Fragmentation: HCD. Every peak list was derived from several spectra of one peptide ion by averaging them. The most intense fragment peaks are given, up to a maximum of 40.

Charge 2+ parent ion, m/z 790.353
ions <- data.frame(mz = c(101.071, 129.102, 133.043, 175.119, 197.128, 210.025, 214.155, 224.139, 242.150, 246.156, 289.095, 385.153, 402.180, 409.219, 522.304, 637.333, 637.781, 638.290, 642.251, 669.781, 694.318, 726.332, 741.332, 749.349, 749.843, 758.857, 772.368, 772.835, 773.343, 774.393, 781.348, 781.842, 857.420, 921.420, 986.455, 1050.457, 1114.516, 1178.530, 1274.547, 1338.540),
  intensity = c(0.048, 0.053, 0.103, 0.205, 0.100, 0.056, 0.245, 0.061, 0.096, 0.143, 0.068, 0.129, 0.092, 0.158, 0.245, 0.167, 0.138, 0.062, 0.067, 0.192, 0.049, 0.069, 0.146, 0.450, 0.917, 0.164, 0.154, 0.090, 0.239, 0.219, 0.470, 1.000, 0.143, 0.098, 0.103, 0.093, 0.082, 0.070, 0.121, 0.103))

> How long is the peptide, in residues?
Residue count: 12.

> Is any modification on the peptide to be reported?
Yes, this peptide has carbamidomethylation on C3 and oxidation on M6.

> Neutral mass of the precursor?
The calculation (m/z − 1.00728) × 2 returns 1578.691 Da.

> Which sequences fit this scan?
{"QLC[+57.0215]QEM[+15.9949]HDLYAR": "99%"}

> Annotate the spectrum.
a1: 101.07
immonium C(cam): 133.04
y1: 175.12
a2: 214.16
b2-H2O: 224.14
b2: 242.15
y2: 246.16
internal-C[+57.0215]Q: 289.10
b3-NH3: 385.15
b3: 402.18
y3: 409.22
y4: 522.30
y5: 637.33
y10-CH4SO 2+: 637.78
y10-CH4SO 2+ isotope: 638.29
b5-NH3: 642.25
y10 2+: 669.78
y11-CH4SO 2+: 694.32
y11 2+: 726.33
y6: 774.39
precursor-H2O 2+: 781.35
precursor-NH3 2+: 781.84
y7-CH4SO: 857.42
y7: 921.42
y8-CH4SO: 986.46
y8: 1050.46
y9-CH4SO: 1114.52
y9: 1178.53
y10-CH4SO: 1274.55
y10: 1338.54

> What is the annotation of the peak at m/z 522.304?
m/z 522.304 is y4: the last 4 residues (LYAR), charge 1+.